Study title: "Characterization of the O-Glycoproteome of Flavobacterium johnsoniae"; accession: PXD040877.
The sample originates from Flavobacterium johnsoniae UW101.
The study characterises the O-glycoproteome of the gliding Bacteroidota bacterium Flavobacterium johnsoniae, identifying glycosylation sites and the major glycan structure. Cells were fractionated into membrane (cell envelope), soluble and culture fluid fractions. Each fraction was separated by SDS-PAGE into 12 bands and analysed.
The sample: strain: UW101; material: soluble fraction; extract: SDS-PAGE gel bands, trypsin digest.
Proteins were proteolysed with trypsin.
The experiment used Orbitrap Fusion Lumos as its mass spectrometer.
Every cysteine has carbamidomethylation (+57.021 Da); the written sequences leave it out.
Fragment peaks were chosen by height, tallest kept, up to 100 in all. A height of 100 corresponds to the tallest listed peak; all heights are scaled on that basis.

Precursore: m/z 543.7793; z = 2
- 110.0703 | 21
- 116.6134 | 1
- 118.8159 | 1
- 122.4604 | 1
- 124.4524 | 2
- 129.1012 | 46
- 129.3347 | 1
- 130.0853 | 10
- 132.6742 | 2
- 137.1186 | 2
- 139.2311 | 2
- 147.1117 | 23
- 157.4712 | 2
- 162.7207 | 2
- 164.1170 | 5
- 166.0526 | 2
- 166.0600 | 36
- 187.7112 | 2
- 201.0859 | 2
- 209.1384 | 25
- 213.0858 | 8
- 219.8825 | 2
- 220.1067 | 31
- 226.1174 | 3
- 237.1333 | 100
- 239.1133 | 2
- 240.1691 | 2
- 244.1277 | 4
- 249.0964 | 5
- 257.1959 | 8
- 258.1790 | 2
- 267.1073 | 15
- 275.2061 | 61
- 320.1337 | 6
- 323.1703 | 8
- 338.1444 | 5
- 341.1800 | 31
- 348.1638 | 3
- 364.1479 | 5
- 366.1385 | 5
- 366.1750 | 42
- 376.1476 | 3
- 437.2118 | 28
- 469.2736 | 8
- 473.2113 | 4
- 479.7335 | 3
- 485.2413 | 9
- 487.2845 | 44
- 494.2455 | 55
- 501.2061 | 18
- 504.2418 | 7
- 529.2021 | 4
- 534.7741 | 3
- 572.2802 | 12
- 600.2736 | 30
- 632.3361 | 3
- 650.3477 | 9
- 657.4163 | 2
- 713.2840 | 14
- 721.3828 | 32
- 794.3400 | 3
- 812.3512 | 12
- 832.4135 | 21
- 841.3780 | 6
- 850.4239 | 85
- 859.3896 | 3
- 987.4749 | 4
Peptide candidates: {"VHEAYPDKK": "99%"}
Modifications: none | Mass error: -6.0 ppm | Share of listed intensity explained: 84% | From protein: Candidate beta-glycosidase Glycoside hydrolase family 30 (Fjoh_1562, A5FJM0) | Observed mass: 1085.544 Da
Assigned peaks:
110.0703	imm. H
129.1012	y1-H2O
130.0853	y1-NH3
147.1117	y1
201.0859	int(EA)
209.1384	a2
213.0858	int(PD)
237.1333	b2
239.1133	int(HE-CO)
244.1277	int(DK)
249.0964	int(HE-H2O)
257.1959	y2-H2O
258.1790	y2-NH3
267.1073	int(HE)
275.2061	y2
320.1337	int(HEA-H2O)
338.1444	int(HEA)
341.1800	int(PDK)
348.1638	b3-H2O
364.1479	int(EAY)
366.1750	b3
376.1476	int(YPD)
437.2118	b4
469.2736	y4-H2O
485.2413	y8-H2O 2+
487.2845	y4
494.2455	y8 2+
501.2061	int(HEAY)
504.2418	int(YPDK)
534.7741	p-H2O 2+
572.2802	a5
600.2736	b5
632.3361	y5-H2O
650.3477	y5
721.3828	y6
794.3400	b7-H2O
812.3512	b7
832.4135	y7-H2O
850.4239	y7
987.4749	y8